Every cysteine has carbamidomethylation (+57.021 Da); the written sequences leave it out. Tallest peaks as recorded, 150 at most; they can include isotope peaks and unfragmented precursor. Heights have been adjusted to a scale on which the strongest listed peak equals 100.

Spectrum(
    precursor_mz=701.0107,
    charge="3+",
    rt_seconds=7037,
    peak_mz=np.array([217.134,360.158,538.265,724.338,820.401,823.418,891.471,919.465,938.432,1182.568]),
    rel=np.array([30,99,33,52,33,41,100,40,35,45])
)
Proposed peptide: SSLDRFNVPFDVWFSER (fairly confident, 90%)
Modifications: none
Monoisotopic mass: 2100.0065 Da
Error: +1.8 ppm
Bonds covered: 6 of 16
From protein: Arginine--tRNA ligase (argS, A0AAJ5SH36)
Measured neutral mass: 2100.010 Da
Stretches of unproven order: S1-N7, P9-F10, F14-R17
Ion assignments: 360.158 -> internal-PFD; 538.265 -> y4; 724.338 -> y5; 820.401 -> b7; 823.418 -> y6; 891.471 -> a8; 919.465 -> b8; 938.432 -> y7; 1182.568 -> y9

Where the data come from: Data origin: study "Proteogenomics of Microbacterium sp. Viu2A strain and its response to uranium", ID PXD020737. The sample analysed here came from Microbacterium sp. Recorded for this sample: strain: Viu2A. Digestion of the proteins employed trypsin. Measured on Q Exactive HF.